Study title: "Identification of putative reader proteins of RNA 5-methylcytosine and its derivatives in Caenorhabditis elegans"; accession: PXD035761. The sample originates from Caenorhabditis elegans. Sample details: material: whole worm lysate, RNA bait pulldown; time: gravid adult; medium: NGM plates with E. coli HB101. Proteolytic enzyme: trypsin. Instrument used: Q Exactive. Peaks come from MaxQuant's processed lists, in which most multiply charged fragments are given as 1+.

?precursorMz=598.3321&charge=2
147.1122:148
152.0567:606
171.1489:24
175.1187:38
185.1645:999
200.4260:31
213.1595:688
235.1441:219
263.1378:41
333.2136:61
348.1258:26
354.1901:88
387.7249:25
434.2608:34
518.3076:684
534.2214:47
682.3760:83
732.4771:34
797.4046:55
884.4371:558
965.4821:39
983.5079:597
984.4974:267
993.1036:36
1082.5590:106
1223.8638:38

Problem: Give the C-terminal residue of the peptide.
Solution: Lysine (K)

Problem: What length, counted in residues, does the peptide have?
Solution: It contains 11 residues.

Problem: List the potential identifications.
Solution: IVVSDTFTSVK, probability 99%

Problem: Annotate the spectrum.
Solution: 185.16 is a2 | 213.16 is b2 | 983.51 is y9 | 884.44 is y8 | 147.11 is y1 | 682.38 is y6 | 333.21 is y3 | 797.40 is y7 | 434.26 is y4

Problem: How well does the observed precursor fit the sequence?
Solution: m/z calculated: 598.3321. Resulting error: 0.0 ppm.

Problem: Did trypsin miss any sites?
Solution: None were missed.

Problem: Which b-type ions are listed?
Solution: b2.

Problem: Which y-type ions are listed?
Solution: y1, y3, y4, y6, y7, y8 and y9.